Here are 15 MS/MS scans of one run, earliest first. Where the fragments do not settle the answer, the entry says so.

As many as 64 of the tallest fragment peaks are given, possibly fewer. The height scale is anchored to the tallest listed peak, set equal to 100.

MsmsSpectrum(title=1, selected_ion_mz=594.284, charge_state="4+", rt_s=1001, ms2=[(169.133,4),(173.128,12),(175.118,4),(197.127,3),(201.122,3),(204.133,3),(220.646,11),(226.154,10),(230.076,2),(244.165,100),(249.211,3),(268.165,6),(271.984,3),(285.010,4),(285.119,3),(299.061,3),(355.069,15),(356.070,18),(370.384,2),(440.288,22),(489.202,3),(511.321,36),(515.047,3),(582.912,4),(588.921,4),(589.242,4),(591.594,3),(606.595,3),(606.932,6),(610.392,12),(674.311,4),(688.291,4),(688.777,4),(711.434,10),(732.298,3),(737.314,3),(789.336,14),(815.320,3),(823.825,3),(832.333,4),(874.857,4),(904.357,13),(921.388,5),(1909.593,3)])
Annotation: internal PV-CO = 169.133; a2 = 173.128; internal PV = 197.127; b2 = 201.122; y4++ = 220.646; y2-H2O = 226.154; internal NN[Deamidated] = 230.076; y2 = 244.165; internal VAP = 268.165; y4 = 440.288; y5 = 511.321; b16+++ = 588.921; y6 = 610.392; b6 = 674.311; b12++ = 688.291; y7 = 711.434; b7 = 789.336; b15-NH3++ = 823.825; b15++ = 832.333; b8 = 904.357
Assignment: LSSRDDDDKNNN[Deamidated]SSNTVAPVPK
Conf.: 30%
Lower-ranked matches: LSSRDDDDKN[Deamidated]NNSSNTVAPVPK (prob. 30%); LSSRDDDDKNN[Deamidated]NSSNTVAPVPK (prob. 25%); none of these (prob. 15%)
These differ only in where the modification sits.

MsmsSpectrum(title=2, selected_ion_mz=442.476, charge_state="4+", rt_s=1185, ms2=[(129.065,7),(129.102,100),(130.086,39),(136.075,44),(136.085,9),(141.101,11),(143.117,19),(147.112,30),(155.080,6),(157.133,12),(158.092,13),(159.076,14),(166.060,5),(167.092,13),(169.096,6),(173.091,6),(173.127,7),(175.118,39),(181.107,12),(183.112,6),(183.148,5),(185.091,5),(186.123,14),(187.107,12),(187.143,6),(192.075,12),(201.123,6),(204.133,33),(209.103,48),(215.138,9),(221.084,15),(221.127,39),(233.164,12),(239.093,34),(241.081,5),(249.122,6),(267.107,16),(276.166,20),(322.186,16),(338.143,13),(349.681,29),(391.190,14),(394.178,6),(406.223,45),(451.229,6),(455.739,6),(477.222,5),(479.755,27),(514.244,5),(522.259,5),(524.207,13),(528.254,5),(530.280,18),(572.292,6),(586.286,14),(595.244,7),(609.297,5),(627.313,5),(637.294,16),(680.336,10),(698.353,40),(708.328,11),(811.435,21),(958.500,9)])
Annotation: y1-H2O = 129.102; y1-NH3 = 130.086; y1 = 147.112; a2 = 157.133; y2-H2O = 186.123; y2-NH3 = 187.107; y2 = 204.133; b3 = 322.186; internal AHE = 338.143; y7++ = 349.681; internal AH[Carbamidomethyl]GA = 394.178; y8++ = 406.223; b4 = 451.229; y9++ = 479.755; y15+++ = 528.254; y10++ = 530.280; a6 = 609.297; y6 = 627.313; b6 = 637.294; y7-H2O = 680.336; y7 = 698.353; b7 = 708.328; y8 = 811.435; y9 = 958.500
Assignment: IAHEEGATFIAH[Carbamidomethyl]GATGK
Conf.: 70%
Lower-ranked matches: none of these (prob. 30%)

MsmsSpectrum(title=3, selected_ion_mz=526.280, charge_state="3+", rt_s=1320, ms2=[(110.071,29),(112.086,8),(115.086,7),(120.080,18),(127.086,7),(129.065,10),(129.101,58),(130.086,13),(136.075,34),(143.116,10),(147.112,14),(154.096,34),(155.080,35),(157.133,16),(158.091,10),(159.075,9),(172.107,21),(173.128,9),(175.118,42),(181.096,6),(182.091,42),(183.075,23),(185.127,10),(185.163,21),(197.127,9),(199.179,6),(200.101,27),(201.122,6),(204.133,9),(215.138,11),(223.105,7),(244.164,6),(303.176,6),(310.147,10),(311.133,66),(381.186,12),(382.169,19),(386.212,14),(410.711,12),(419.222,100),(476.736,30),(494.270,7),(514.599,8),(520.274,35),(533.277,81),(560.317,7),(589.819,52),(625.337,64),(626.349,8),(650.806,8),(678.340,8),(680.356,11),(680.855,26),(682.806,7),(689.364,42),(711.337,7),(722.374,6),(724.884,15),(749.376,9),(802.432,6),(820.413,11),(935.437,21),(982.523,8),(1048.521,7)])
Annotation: Imm-H = 110.071; Imm-R-NH3 = 112.086; internal AI-CO = 157.133; y1-NH3 = 158.091; a2 = 172.107; y1 = 175.118; b2-H2O = 182.091; b2-NH3 = 183.075; internal AI = 185.127; b2 = 200.101; b3-H2O = 310.147; b3-NH3 = 311.133; b4-H2O = 381.186; b4-NH3 = 382.169; y3 = 386.212; y7-NH3++ = 410.711; y7++ = 419.222; y8++ = 476.736; b5-H2O = 494.270; prec-H2O+++ = 520.274; y9++ = 533.277; y10++ = 589.819; y11++ = 625.337; y5-NH3 = 678.340; y12-H2O++ = 680.356; y12-NH3++ = 680.855; y12++ = 689.364; b7-H2O = 722.374; y13++ = 724.884; y6-NH3 = 749.376; y7-NH3 = 820.413; y8-NH3 = 935.437; y9-NH3 = 1048.521
Assignment: QAQAIIDAAH[Oxidation]RPNR
Conf.: 70%
Lower-ranked matches: none of these (prob. 30%)

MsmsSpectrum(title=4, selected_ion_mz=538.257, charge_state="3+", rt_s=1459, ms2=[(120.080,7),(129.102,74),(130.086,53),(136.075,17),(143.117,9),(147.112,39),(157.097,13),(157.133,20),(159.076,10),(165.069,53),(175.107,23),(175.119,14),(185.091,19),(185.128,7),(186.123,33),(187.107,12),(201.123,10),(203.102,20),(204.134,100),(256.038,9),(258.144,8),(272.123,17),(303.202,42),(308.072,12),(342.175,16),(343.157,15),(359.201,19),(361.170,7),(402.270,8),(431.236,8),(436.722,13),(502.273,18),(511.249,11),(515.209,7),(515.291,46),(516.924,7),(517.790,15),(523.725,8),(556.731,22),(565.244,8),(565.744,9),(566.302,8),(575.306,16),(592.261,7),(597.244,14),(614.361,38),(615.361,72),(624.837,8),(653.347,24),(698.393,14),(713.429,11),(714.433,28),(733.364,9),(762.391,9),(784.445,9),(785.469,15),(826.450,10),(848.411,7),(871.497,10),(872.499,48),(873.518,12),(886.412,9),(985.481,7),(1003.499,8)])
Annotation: y1-H2O = 129.102; y1-NH3 = 130.086; y1 = 147.112; y2-H2O = 186.123; y2-NH3 = 187.107; y2 = 204.134; internal GTV = 258.144; internal GVD = 272.123; y3 = 303.202; b2 = 308.072; y4 = 402.270; prec-CH4SO+++ = 516.924; y10++ = 517.790; y11-H2O++ = 566.302; y11++ = 575.306; b11-H2O++ = 597.244; y12++ = 624.837; y13++ = 653.347; y14++ = 733.364
Assignment: M[Oxidation]C[Carbamidomethyl]GVDHIH[Oxidation]AGTVVGK
Conf.: 35%
Lower-ranked matches: M[Oxidation]C[Carbamidomethyl]GVDH[Oxidation]IHAGTVVGK (prob. 35%); none of these (prob. 30%)
These differ only in where the modification sits.

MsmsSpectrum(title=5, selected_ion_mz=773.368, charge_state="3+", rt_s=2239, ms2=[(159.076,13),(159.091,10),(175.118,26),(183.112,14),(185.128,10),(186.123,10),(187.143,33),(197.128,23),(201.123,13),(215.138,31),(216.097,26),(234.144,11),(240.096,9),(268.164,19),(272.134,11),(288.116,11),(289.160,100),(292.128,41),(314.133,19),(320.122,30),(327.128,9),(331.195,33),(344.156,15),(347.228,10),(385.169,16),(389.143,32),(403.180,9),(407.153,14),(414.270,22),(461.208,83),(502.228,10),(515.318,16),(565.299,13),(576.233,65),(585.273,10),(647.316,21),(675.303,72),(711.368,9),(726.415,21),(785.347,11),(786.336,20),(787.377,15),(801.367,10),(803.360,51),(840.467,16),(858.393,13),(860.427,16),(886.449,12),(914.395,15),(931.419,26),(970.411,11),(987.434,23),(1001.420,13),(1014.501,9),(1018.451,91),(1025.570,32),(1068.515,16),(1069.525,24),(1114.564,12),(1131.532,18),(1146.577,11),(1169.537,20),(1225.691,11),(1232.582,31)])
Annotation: internal AS = 159.076; y1 = 175.118; internal VT-H2O = 183.112; a2 = 187.143; b2-H2O = 197.128; internal VT = 201.123; b2 = 215.138; internal SQ = 216.097; b3-H2O = 268.164; y2-NH3 = 272.134; y2 = 289.160; internal SQQ = 344.156; y4 = 461.208; y5 = 576.233; y6 = 675.303; y7-H2O = 785.347; y7-NH3 = 786.336; b8 = 801.367; y7 = 803.360; y8-NH3 = 914.395; y8 = 931.419; b9-NH3 = 970.411; b9 = 987.434; y9-NH3 = 1001.420; y9 = 1018.451; y10 = 1131.532; b11-H2O = 1169.537; y11 = 1232.582
Assignment: LTASADNQE[Carbamidomethyl]VTISQQVDGDNR
Conf.: 40%
Lower-ranked matches: LTASAD[Carbamidomethyl]NQEVTISQQVDGDNR (prob. 30%); none of these (prob. 30%)
These differ only in where the modification sits.

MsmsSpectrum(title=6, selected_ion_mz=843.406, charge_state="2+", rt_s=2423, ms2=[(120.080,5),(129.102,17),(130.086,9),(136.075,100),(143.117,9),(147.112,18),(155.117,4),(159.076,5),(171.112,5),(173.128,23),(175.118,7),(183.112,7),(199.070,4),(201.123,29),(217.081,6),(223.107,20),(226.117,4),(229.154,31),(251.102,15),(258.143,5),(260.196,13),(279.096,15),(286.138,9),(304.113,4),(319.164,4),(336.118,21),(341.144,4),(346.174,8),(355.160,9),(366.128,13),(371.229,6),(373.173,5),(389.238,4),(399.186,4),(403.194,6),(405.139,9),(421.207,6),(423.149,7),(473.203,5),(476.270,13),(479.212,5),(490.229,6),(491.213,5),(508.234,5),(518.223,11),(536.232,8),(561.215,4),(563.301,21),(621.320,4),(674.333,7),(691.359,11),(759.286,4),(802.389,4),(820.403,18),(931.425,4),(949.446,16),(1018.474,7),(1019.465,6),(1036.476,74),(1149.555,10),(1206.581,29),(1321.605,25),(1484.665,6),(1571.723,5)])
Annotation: y1-H2O = 129.102; y1-NH3 = 130.086; Imm-Y = 136.075; internal GL-CO = 143.117; y1 = 147.112; internal GL = 171.112; a2 = 173.128; b2-H2O = 183.112; internal SE-H2O = 199.070; b2 = 201.123; internal SE = 217.081; internal SY-CO = 223.107; internal SY = 251.102; internal GLS = 258.143; y2 = 260.196; internal YD = 279.096; internal DGL = 286.138; internal SSE = 304.113; internal YDG = 336.118; b3-H2O = 346.174; internal SYD = 366.128; y3-H2O = 371.229; internal DGLS = 373.173; y3 = 389.238; internal SYDG = 423.149; y4 = 476.270; b4 = 479.212; a5 = 508.234; b5-H2O = 518.223; b5 = 536.232; y5 = 563.301; y6-NH3 = 674.333; y6 = 691.359; y7-H2O = 802.389; y7 = 820.403; y8-H2O = 931.425; y8 = 949.446; y9-H2O = 1018.474; y9 = 1036.476; y10 = 1149.555; y11 = 1206.581; y12 = 1321.605; y13 = 1484.665
Assignment: LSYDGLSEEQSSEIK with an M+1 precursor
Conf.: 90%

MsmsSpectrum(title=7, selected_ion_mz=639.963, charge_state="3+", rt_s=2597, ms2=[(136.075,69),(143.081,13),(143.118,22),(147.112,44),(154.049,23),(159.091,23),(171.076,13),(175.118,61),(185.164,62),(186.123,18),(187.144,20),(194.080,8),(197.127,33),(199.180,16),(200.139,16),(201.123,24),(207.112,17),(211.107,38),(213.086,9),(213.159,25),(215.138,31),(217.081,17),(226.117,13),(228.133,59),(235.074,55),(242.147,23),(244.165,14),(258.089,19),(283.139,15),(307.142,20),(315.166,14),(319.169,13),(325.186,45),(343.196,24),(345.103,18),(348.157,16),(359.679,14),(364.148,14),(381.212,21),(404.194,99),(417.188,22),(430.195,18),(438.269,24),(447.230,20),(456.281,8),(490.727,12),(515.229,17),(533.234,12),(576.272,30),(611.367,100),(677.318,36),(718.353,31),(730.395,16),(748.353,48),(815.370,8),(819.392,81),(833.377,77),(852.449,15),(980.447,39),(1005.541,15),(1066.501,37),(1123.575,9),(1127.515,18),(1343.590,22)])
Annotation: y1 = 147.112; a2 = 200.139; b2-NH3 = 211.107; b2 = 228.133; y2 = 307.142; b3 = 315.166; internal SM[Oxidation]L = 348.157; y6++ = 359.679; internal SEF = 364.148; y3 = 404.194; internal N[Deamidated]GKE = 430.195; y8++ = 490.727; y4-H2O = 515.229; y4 = 533.234; y6 = 718.353; y7-H2O = 815.370; y7 = 833.377; y8 = 980.447; y9 = 1127.515; y11 = 1343.590
Assignment: VQSM[Oxidation]LSEFFN[Deamidated]GKEPC[Carbamidomethyl]K
Conf.: 99%

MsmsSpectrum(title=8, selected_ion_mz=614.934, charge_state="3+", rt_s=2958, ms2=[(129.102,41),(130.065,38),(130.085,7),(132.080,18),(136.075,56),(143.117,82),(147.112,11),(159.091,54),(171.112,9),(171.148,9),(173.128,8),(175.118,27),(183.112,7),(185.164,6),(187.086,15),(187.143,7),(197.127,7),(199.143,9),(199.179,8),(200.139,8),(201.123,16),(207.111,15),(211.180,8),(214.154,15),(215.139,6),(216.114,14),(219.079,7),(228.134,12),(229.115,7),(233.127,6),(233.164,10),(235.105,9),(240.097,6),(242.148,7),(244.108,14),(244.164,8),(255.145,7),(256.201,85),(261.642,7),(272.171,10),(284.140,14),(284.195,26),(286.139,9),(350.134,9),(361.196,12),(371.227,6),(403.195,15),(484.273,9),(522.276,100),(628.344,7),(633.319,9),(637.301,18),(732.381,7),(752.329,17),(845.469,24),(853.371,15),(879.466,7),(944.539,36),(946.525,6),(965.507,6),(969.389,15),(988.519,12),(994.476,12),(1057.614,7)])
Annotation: Imm-W = 159.091; y1 = 175.118; a2 = 216.114; b2 = 244.108; y2-NH3 = 255.145; y4++ = 261.642; y2 = 272.171; y4 = 522.276; y5 = 637.301; y6 = 752.329; y7 = 853.371
Assignment: GWAM[Oxidation]NVEWTDDPH[Oxidation]PR
Conf.: 55%
Lower-ranked matches: GWAM[Oxidation]NVEWTDDP[Oxidation]HPR (prob. 10%); GWAMNVEW[Oxidation]TDDPH[Oxidation]PR (prob. 5%); none of these (prob. 30%)
These differ only in where the modification sits.

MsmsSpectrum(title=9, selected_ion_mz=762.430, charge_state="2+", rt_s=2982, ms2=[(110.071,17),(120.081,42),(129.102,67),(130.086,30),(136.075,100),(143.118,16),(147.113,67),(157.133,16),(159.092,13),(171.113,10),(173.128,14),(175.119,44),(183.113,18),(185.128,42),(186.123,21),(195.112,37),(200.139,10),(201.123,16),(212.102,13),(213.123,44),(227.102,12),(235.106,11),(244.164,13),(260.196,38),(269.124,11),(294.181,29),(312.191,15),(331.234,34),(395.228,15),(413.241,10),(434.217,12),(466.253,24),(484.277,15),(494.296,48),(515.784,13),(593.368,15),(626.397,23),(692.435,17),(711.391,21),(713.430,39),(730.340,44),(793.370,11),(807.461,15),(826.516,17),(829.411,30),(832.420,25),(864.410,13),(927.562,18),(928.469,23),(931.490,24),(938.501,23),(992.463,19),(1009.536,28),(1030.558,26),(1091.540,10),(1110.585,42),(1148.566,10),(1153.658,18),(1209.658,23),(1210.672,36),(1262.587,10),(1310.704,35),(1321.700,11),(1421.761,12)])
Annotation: a2 = 157.133; y1 = 175.119; b2 = 185.128; y6 = 626.397; y7 = 713.430; y8 = 826.516; y9 = 927.562; y11 = 1153.658; y12 = 1210.672; y13-NH3 = 1321.700
Assignment: LAQGPETISPAAVLR with an M+1 precursor
Conf.: 55%
Lower-ranked matches: LAQ[Deamidated]GPETISPAAVLR (prob. 35%)
A deamidated peptide is hard to tell from a heavier isotope of the unmodified one.

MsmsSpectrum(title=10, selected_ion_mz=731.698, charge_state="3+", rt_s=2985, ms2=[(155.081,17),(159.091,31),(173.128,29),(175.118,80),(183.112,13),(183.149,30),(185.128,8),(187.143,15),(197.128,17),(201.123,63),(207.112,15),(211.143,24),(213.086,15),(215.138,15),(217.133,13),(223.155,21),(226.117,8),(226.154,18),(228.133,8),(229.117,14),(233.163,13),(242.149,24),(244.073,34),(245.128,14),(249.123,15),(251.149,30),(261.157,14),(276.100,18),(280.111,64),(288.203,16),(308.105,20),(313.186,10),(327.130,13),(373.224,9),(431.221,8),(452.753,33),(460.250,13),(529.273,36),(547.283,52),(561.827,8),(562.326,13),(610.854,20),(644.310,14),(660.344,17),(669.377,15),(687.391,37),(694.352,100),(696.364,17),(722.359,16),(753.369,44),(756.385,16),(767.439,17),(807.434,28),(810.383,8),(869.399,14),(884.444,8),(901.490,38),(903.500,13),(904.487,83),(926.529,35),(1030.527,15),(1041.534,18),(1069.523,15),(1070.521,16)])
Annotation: Imm-W = 159.091; y1 = 175.118; b2 = 226.154; internal NDP = 327.130; b3 = 373.224; y8++ = 452.753; y4 = 460.250; y5-H2O = 529.273; y5 = 547.283; b5-H2O = 669.377; b5 = 687.391; y6 = 694.352; y7 = 807.434; y8 = 904.487
Assignment: KPFWKEDGANDPLFSAVDR with an M+1 precursor
Conf.: 98%

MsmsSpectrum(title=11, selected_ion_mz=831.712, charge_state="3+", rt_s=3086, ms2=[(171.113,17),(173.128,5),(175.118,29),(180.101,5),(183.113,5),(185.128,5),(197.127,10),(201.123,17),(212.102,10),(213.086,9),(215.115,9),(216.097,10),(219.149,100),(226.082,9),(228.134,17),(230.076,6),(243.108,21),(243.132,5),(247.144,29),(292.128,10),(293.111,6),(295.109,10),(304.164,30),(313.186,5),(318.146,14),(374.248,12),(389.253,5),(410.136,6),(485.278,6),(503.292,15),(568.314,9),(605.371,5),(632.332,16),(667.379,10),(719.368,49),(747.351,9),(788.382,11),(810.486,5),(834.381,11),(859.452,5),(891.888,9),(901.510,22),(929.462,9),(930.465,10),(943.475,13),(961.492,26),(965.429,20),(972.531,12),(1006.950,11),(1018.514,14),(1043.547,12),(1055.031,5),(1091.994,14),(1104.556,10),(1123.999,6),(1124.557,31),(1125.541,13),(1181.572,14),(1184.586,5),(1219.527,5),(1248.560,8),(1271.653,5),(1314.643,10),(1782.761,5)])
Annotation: internal GL = 171.113; y2-NH3 = 201.123; internal NQ-CO = 215.115; a2 = 219.149; internal NQ = 243.108; internal EL = 243.132; b2 = 247.144; internal QY = 292.128; internal YE = 293.111; internal M[Oxidation]F = 295.109; b3 = 304.164; internal GLM[Oxidation] = 318.146; y3 = 374.248; internal M[Oxidation]FD = 410.136; y4-H2O = 485.278; y4 = 503.292; y5 = 632.332; y6 = 719.368; y13++ = 834.381; y14++ = 891.888; y8-H2O = 943.475; y8 = 961.492; y15++ = 965.429; y18-CH4SO++ = 1091.994; y18++ = 1123.999; y9 = 1124.557; y14 = 1782.761
Assignment: FVGLM[Oxidation]FDED[Carbamidomethyl]NQYELSEERAK
Conf.: 30%
Lower-ranked matches: FVGLM[Oxidation]FDE[Carbamidomethyl]DNQYELSEERAK (prob. 25%); FVGLM[Oxidation]FDEDNQYE[Carbamidomethyl]LSEERAK (prob. 10%); none of these (prob. 35%)
These differ only in where the modification sits.

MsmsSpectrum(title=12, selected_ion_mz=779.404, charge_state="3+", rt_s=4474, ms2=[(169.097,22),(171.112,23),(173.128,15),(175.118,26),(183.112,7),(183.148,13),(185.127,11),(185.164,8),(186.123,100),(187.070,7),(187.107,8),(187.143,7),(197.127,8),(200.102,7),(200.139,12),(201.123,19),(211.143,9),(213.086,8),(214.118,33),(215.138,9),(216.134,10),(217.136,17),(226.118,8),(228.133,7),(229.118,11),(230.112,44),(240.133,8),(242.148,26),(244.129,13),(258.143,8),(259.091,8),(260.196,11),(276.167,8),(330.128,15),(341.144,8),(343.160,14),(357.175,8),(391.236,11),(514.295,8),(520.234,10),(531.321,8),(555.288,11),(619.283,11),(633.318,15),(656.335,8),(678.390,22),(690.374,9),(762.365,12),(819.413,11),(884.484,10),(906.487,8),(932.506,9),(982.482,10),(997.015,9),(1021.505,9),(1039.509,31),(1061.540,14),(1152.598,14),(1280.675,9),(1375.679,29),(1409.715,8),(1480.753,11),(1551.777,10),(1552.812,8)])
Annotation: a2 = 186.123; b2 = 214.118; y2 = 260.196; internal EEA = 330.128; b3 = 343.160; y3 = 391.236; b6 = 656.335; y6 = 690.374; y7 = 819.413; y17++ = 932.506; y8 = 982.482; y18++ = 997.015; y9-H2O = 1021.505; y9 = 1039.509; y19++ = 1061.540; y10 = 1152.598; y11 = 1280.675; y12 = 1409.715; y13 = 1480.753
Assignment: NVEEAIQAAEKIGYEEGLMIK with an M+1 precursor
Conf.: 99%

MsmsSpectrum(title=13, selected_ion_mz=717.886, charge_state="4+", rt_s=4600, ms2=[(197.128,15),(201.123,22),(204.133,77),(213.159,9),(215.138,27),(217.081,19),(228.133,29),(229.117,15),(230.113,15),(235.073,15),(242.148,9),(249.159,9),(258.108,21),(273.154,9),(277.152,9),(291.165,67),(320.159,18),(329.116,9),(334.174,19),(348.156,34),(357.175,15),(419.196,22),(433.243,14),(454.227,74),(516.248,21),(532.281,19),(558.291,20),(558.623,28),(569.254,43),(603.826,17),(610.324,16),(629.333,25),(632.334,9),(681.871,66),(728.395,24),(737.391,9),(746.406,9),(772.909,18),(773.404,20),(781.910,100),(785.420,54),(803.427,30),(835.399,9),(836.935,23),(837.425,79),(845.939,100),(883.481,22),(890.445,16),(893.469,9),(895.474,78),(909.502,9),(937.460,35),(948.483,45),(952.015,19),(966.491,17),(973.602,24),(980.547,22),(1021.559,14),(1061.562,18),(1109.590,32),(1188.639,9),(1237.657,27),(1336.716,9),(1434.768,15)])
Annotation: internal TI-H2O = 197.128; b2 = 201.123; y2 = 204.133; internal LV = 213.159; internal TI = 215.138; internal VQ = 228.133; internal ID = 229.117; internal QE-CO = 230.113; internal YL-CO = 249.159; internal QE = 258.108; y3-H2O = 273.154; internal YL = 277.152; y3 = 291.165; internal VGY = 320.159; internal GYL = 334.174; internal M[Dioxidation]LA = 348.156; internal VQE = 357.175; internal VGYL = 433.243; y4 = 454.227; y5 = 569.254; y11++ = 603.826; b6-H2O = 629.333; y13++ = 681.871; b7-H2O = 728.395; b7 = 746.406; y15-H2O++ = 772.909; y15-H2O++ iso1 = 773.404; y15++ = 781.910; b8-H2O = 785.420; b8 = 803.427; y16-H2O++ = 836.935; y16-NH3++ = 837.425; y16++ = 845.939; y17++ = 895.474; y9 = 937.460; b9-H2O = 948.483; y18++ = 952.015; b9 = 966.491; b10-H2O = 1061.562; y11-H2O = 1188.639
Assignment: ISM[Dioxidation]LAVVGYLVQEAGVRLPGTIDYSGK
Conf.: 80%
Lower-ranked matches: none of these (prob. 20%)

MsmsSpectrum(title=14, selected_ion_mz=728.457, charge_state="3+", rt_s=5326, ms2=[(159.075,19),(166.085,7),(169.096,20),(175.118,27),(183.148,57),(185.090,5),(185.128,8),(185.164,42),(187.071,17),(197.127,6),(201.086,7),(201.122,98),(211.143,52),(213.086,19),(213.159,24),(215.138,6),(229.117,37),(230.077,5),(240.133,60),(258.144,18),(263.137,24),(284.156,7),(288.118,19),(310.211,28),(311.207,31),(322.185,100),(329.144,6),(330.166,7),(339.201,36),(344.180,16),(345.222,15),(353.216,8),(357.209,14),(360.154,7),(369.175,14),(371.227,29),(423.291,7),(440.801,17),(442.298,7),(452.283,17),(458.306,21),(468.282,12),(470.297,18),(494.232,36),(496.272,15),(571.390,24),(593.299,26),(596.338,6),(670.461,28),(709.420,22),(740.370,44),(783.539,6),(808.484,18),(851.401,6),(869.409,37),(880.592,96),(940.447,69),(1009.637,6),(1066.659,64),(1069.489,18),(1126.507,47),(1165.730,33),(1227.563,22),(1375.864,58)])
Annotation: no assignments
Assignment: no peptide assigned

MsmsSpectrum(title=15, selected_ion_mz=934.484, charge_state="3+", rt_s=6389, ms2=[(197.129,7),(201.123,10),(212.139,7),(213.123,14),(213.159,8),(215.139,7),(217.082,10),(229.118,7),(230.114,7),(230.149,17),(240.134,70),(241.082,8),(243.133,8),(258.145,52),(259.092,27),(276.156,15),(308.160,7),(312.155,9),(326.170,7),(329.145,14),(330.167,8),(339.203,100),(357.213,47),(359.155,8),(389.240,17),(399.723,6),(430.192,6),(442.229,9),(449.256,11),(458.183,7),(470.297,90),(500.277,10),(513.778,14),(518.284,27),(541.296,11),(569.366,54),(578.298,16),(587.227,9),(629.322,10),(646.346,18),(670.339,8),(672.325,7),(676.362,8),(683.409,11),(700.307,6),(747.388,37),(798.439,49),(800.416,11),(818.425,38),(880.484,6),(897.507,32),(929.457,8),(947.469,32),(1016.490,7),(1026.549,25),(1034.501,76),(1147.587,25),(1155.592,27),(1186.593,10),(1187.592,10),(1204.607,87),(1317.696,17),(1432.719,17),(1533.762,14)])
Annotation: internal LT-H2O = 197.129; internal TV = 201.123; internal VL = 213.159; internal LT = 215.139; internal TD = 217.082; internal VE = 229.118; internal TQ = 230.114; a2 = 230.149; b2-H2O = 240.134; internal EE-H2O = 241.082; internal EL = 243.133; b2 = 258.145; internal EE = 259.092; y2 = 276.156; internal LTD-H2O = 312.155; internal VND = 329.145; internal LTD = 330.167; b3-H2O = 339.203; b3 = 357.213; internal TQE = 359.155; y3 = 389.240; internal EATQ = 430.192; internal LVND = 442.229; b4 = 470.297; y4-H2O = 500.277; y4 = 518.284; b5 = 569.366; y5 = 646.346; b6 = 683.409; y6 = 747.388; b7 = 798.439; y7-H2O = 800.416; y7 = 818.425; b8-NH3 = 880.484; b8 = 897.507; y8-H2O = 929.457; y8 = 947.469; y9-H2O = 1016.490; b9 = 1026.549; y9 = 1034.501; y10 = 1147.587; b10 = 1155.592; y11-H2O = 1186.593; y11-H2O iso1 = 1187.592; y11 = 1204.607; y12 = 1317.696; y13 = 1432.719; y14 = 1533.762
Assignment: [Carbamidomethyl]-VTVLVNDVEELTDIGLSEATQELEK
Conf.: 75%
Lower-ranked matches: none of these (prob. 25%)

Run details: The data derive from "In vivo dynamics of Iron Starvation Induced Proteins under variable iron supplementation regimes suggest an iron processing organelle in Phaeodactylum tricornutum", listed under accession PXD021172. The sample analysed here came from Phaeodactylum tricornutum. Recorded for this sample: material: cells. Protease: trypsin. Spectra were acquired on Q Exactive Plus.